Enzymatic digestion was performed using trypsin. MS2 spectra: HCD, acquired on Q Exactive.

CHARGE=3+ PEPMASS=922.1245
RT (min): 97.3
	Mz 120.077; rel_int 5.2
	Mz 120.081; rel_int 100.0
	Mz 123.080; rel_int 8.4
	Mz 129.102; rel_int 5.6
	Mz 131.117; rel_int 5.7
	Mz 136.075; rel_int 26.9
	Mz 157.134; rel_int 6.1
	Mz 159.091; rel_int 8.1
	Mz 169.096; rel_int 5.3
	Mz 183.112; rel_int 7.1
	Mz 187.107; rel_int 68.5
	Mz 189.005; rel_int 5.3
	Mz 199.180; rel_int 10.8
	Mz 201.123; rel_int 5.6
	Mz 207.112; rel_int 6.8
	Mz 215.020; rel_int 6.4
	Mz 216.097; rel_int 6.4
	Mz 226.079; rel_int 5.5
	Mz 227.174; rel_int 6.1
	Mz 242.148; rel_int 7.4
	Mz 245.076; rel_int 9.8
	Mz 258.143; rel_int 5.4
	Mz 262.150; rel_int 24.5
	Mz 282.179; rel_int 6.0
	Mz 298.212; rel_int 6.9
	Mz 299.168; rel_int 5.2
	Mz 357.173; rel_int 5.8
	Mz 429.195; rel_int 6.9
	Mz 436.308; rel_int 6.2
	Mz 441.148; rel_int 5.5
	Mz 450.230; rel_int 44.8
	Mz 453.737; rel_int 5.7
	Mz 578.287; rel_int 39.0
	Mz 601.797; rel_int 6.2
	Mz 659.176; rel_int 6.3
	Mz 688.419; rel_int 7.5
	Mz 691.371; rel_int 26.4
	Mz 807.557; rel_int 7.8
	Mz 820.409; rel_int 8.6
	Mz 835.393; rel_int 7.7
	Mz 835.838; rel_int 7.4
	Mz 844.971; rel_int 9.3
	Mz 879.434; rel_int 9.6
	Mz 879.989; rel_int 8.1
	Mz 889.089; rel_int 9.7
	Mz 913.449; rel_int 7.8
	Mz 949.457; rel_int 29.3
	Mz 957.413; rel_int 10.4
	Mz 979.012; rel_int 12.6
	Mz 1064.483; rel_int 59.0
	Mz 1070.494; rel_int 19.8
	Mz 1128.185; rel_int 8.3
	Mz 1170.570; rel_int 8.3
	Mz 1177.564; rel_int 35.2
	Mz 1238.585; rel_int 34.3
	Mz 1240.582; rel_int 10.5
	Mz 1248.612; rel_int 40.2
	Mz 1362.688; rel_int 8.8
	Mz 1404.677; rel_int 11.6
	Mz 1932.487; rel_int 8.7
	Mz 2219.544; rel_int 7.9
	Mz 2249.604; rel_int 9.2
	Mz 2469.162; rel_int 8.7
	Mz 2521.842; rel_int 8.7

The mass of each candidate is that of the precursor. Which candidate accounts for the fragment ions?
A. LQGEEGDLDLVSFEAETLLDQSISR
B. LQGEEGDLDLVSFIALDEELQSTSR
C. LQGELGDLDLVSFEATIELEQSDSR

LQGEEGDLDLVSFIALDEELQSTSR (B). Number of matched b and y ions: 5 for A, 13 for B and 5 for C.

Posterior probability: 99%
Peak annotations:
* 120.08 = imm. F
* 169.10 = internal VS-H2O
* 187.11 = internal VS
* 216.10 = internal QS
* 242.15 = b2
* 245.08 = internal DE
* 262.15 = y2
* 298.21 = internal IAL
* 299.17 = b3
* 429.20 = internal ALDE
* 450.23 = y4
* 578.29 = y5
* 691.37 = y6
* 820.41 = y7
* 949.46 = y8
* 957.41 = b9
* 1064.48 = y9
* 1070.49 = b10
* 1177.56 = y10
* 1238.59 = b12-H2O
* 1248.61 = y11